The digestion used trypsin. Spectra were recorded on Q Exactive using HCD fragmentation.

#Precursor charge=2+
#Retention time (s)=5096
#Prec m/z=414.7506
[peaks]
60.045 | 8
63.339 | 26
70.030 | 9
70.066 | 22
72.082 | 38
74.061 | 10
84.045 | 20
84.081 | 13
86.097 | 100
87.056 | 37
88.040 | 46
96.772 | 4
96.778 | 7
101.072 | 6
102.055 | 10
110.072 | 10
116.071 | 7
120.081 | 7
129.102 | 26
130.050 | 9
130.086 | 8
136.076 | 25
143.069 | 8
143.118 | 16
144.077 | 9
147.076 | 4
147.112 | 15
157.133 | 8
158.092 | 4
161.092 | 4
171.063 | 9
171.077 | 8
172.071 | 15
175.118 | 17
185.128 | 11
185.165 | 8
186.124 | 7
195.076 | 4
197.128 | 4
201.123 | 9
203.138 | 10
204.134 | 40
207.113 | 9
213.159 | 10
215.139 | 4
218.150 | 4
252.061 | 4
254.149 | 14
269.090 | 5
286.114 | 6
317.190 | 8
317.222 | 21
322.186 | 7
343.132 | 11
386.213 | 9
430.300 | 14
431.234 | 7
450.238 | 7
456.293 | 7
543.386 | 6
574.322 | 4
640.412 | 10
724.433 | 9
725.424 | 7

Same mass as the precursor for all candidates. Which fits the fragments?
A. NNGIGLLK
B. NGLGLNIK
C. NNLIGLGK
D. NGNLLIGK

Option D. Matched b and y ion counts: 4 for A, 2 for B, 3 for C and 7 for D.

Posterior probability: 0.99
What each peak is: {"y1": 147.112, "y2": 204.134, "y3": 317.222, "y4": 430.300, "y5": 543.386, "b2": 172.071, "b3": 286.114, "y1-18": 129.102, "y1-17": 130.086, "y2-18": 186.124, "b3-17": 269.090, "a1": 87.056, "a2": 144.077, "imm. K-17": 84.081, "imm. L/I": 86.097}